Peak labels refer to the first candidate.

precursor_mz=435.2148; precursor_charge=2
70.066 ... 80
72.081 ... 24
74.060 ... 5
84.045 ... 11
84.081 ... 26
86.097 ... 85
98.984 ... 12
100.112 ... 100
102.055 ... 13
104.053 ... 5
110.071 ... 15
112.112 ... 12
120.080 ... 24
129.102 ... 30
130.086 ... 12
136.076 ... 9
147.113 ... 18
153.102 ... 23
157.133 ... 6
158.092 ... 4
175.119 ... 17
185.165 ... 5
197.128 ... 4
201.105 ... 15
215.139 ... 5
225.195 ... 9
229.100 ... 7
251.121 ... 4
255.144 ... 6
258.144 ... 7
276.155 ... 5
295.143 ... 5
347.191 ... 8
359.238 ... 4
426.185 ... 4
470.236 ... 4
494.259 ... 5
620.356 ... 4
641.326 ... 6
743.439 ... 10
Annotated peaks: 70.066: imm(P); 84.045: imm(E-H2O); 84.081: imm(K-NH3); 102.055: imm(E); 104.053: imm(M); 120.080: imm(F); 129.102: y1-H2O; 130.086: y1-NH3; 147.113: y1; 201.105: a2; 229.100: b2; 258.144: y2-H2O; 276.155: y2; 347.191: y3; 426.185: internal MFF; 494.259: y4; 641.326: y5
Leading candidate: PMFFAEK [90%]
PTMs: none; Molecular formula: C42H60N8O10S; Calculated monoisotopic mass: 868.4153 Da; Precursor mass error: -0.3 ppm; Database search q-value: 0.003; Observed mass: 868.415 Da

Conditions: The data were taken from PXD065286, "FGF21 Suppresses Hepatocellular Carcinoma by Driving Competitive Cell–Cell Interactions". The sample was taken from Canis lupus familiaris. Proteolysis: trypsin. The instrument used was Q Exactive.